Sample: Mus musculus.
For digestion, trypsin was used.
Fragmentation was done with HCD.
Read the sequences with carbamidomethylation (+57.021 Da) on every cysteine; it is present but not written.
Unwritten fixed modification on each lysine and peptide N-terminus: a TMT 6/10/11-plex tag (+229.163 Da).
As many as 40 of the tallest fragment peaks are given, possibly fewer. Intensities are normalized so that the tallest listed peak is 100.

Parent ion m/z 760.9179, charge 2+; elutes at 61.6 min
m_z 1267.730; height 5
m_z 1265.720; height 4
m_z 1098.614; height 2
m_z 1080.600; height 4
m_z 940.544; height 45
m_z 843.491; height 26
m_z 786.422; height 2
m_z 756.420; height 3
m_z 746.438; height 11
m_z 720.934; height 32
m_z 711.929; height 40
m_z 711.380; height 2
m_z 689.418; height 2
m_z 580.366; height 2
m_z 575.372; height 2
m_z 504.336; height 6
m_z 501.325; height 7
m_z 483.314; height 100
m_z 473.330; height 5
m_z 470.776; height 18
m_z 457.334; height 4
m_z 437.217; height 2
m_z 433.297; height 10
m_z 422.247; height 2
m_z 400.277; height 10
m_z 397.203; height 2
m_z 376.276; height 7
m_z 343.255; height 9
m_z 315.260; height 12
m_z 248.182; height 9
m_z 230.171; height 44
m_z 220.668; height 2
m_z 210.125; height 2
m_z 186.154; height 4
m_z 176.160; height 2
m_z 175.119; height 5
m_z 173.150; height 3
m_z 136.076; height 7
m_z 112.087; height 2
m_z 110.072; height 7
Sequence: LGT[Phospho]PPGGGAAGK [confident]
Chemical formula: C58[13C]8H112N15[15N]2O21P | Error: +3.1 ppm | Cleavages seen: 10 of 11 | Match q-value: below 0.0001 | Source protein: Potassium/sodium hyperpolarization-activated cyclic nucleotide-gated channel 1 (Hcn1, O88704) | Species: Mus musculus
Identified fragments:
m_z 1267.730; height 5; ion unknown
m_z 1265.720; height 4; ion unknown
m_z 1098.614; height 2; ion unknown
m_z 1080.600; height 4; ion y11-H3PO4+
m_z 940.544; height 45; ion y9+
m_z 843.491; height 26; ion y8+
m_z 786.422; height 2; ion unknown
m_z 756.420; height 3; ion unknown
m_z 746.438; height 11; ion y7+
m_z 720.934; height 32; ion unknown
m_z 711.929; height 40; ion prec-H3PO4++
m_z 711.380; height 2; ion unknown
m_z 689.418; height 2; ion y6+
m_z 580.366; height 2; ion b4-H3PO4+
m_z 575.372; height 2; ion y4+
m_z 504.336; height 6; ion y3+
m_z 501.325; height 7; ion unknown
m_z 483.314; height 100; ion b3-H3PO4+
m_z 473.330; height 5; ion unknown
m_z 470.776; height 18; ion y9++
m_z 457.334; height 4; ion unknown
m_z 437.217; height 2; ion int PPGGGA
m_z 433.297; height 10; ion y2+
m_z 422.247; height 2; ion y8++
m_z 400.277; height 10; ion b2+
m_z 397.203; height 2; ion unknown
m_z 376.276; height 7; ion y1+
m_z 343.255; height 9; ion b1+
m_z 315.260; height 12; ion a1+
m_z 248.182; height 9; ion unknown
m_z 230.171; height 44; ion cleaved tag
m_z 220.668; height 2; ion unknown
m_z 210.125; height 2; ion unknown
m_z 186.154; height 4; ion unknown
m_z 176.160; height 2; ion unknown
m_z 175.119; height 5; ion unknown
m_z 173.150; height 3; ion unknown
m_z 136.076; height 7; ion unknown
m_z 112.087; height 2; ion unknown
m_z 110.072; height 7; ion unknown